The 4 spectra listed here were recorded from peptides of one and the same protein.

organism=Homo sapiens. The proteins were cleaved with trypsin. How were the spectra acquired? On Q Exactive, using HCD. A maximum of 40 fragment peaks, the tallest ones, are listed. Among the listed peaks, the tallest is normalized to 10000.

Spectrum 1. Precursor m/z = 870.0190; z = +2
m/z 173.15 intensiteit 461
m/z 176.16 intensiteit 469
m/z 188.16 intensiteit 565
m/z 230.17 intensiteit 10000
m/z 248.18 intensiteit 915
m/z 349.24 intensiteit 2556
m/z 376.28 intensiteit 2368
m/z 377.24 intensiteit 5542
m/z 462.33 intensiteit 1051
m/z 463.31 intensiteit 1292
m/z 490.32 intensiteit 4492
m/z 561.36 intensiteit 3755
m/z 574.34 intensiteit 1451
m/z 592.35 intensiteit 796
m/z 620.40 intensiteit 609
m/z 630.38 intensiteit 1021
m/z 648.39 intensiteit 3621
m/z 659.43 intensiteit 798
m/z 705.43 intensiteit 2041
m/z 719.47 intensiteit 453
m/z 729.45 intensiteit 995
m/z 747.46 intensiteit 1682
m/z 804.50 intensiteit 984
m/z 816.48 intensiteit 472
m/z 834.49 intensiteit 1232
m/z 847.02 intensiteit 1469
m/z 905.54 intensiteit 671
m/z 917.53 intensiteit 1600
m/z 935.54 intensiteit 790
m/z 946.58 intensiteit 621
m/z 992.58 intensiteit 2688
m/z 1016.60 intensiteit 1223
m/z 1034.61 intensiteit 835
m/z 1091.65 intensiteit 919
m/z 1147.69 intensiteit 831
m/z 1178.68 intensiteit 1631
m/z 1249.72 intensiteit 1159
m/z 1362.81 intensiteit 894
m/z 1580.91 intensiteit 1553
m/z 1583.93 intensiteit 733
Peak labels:
* 230.17 = tag ion
* 377.24 = b1
* 490.32 = b2
* 561.36 = b3
* 648.39 = b4
* 992.58 = y7
* 349.24 = a1
* 376.28 = y1
* 705.43 = y4
* 747.46 = b5
* 1178.68 = y9
* 917.53 = b7-H2O
* 574.34 = y3-H2O
* 463.31 = y2
* 834.49 = b6
* 1016.60 = b8-H2O
* 1249.72 = y10
* 462.33 = a2
* 630.38 = b4-H2O
* 729.45 = b5-H2O
* 804.50 = y5
* 1091.65 = y8
* 1362.81 = y11
* 1034.61 = b8
* 1147.69 = b9
* 592.35 = y3
* 935.54 = b7
* 905.54 = y6
* 620.40 = a4
* 816.48 = b6-H2O
* 719.47 = a5
Rank 1: [TMT6plex]-FLASVSTVLT[Formyl]SK[TMT6plex] (0.90)

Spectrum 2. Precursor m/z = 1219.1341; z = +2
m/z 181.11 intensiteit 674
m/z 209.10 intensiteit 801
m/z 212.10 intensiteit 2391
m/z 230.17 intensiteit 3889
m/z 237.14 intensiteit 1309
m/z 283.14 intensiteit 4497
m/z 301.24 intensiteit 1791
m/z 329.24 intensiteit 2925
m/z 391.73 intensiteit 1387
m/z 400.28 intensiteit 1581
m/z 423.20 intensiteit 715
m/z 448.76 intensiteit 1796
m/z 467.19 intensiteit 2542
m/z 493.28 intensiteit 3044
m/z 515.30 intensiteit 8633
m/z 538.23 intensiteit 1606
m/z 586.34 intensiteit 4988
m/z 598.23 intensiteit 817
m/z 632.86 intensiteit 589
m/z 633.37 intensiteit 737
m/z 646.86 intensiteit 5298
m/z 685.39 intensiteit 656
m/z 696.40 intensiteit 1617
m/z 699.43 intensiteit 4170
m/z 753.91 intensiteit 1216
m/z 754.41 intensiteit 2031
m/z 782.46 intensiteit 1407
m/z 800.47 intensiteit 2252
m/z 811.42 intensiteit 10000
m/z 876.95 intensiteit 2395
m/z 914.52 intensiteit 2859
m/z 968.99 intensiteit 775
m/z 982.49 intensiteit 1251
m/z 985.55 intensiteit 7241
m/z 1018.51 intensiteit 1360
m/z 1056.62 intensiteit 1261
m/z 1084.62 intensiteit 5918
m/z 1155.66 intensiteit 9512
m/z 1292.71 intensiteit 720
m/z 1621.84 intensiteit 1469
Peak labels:
* 811.42 = b14^2+
* 1155.66 = b10
* 515.30 = b3
* 985.55 = b8
* 1084.62 = b9
* 646.86 = b11^2+
* 586.34 = b4
* 283.14 = int PNA
* 699.43 = b5
* 230.17 = tag ion
* 329.24 = b1
* 914.52 = b7
* 467.19 = int HVDD
* 876.95 = b15^2+
* 212.10 = int PN
* 800.47 = b6
* 754.41 = b13^2+ isotope
* 301.24 = a1
* 696.40 = b12^2+
* 400.28 = b2
* 1621.84 = b14
* 782.46 = b6-H2O
* 237.14 = int HV
* 1056.62 = a9
* 982.49 = b17^2+
* 753.91 = b13^2+
* 209.10 = int AH
* 1292.71 = b11
* 423.20 = int AHVD
* 181.11 = int AH-CO
* 685.39 = y7
Rank 1: [TMT6plex]-VADALTNAVAHVDDMPNALSAL (0.99)

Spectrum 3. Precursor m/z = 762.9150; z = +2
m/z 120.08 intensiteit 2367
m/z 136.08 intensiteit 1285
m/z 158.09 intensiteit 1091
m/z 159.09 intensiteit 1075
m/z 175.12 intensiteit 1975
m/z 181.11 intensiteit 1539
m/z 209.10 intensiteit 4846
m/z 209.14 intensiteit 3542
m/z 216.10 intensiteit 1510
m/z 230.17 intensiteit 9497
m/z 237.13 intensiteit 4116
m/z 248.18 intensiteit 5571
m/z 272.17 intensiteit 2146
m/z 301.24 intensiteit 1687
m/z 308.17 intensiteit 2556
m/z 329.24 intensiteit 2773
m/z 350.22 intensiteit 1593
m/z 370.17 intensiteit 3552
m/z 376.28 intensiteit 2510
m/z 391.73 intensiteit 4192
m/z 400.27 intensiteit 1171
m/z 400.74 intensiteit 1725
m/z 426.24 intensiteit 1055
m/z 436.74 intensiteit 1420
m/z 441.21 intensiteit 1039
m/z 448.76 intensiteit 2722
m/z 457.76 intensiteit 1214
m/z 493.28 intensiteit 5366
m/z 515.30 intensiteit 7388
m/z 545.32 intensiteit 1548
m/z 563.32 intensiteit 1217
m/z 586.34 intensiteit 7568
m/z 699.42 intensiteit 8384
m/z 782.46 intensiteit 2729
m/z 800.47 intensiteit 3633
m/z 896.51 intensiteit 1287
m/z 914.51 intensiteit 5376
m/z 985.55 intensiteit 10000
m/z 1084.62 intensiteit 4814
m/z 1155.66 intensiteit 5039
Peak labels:
* 985.55 = b8
* 230.17 = tag ion
* 699.42 = b5
* 586.34 = b4
* 515.30 = b3
* 914.51 = b7
* 1155.66 = b10
* 209.10 = int AH
* 1084.62 = b9
* 237.13 = int HV
* 800.47 = b6
* 370.17 = y3
* 209.14 = int HV-CO
* 329.24 = b1
* 782.46 = b6-H2O
* 308.17 = int VAH
* 301.24 = a1
* 181.11 = int AH-CO
* 216.10 = int TN
* 896.51 = b7-H2O
* 400.27 = b2
* 441.21 = y4
Rank 1: [TMT6plex]-VADALTNAVAHVD (0.99)

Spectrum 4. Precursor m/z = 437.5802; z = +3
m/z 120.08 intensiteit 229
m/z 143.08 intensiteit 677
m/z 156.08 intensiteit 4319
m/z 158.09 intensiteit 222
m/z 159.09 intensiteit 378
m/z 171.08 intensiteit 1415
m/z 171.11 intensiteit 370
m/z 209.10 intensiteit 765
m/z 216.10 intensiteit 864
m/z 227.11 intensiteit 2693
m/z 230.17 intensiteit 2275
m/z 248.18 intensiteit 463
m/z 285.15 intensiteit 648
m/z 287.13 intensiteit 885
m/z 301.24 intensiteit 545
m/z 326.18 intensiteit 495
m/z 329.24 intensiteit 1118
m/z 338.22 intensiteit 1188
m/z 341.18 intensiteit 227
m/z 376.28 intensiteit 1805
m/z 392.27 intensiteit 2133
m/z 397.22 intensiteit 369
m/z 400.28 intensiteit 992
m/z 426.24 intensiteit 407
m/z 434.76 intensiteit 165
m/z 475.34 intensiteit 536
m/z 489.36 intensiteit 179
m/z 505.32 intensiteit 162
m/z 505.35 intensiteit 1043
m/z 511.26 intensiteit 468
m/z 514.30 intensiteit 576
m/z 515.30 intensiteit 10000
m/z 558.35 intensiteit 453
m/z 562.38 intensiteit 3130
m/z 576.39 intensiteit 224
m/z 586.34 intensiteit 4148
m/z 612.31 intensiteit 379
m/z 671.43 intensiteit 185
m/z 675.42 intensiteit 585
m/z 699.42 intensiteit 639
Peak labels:
* 515.30 = b3
* 156.08 = y1
* 586.34 = b4
* 227.11 = y2
* 230.17 = tag ion
* 329.24 = b1
* 400.28 = b2
* 287.13 = int TNA
* 216.10 = int TN
* 209.10 = y2-H2O
* 285.15 = int NAV
* 699.42 = b5
* 301.24 = a1
* 326.18 = y3
* 511.26 = y5
* 558.35 = a4
* 612.31 = y6
* 171.11 = int AV
* 397.22 = y4
* 671.43 = a5
Rank 1: [TMT6plex]-VADALTNAVAH (0.99)

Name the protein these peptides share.
Hemoglobin subunit alpha (HBA1, P69905).

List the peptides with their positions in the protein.
VADALTNAVAH (63-73), VADALTNAVAHVD (63-75), VADALTNAVAHVDDMPNALSAL (63-84), FLASVSTVLTSK (129-140).

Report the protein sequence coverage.
They account for 34 of the protein's 142 residues (24%).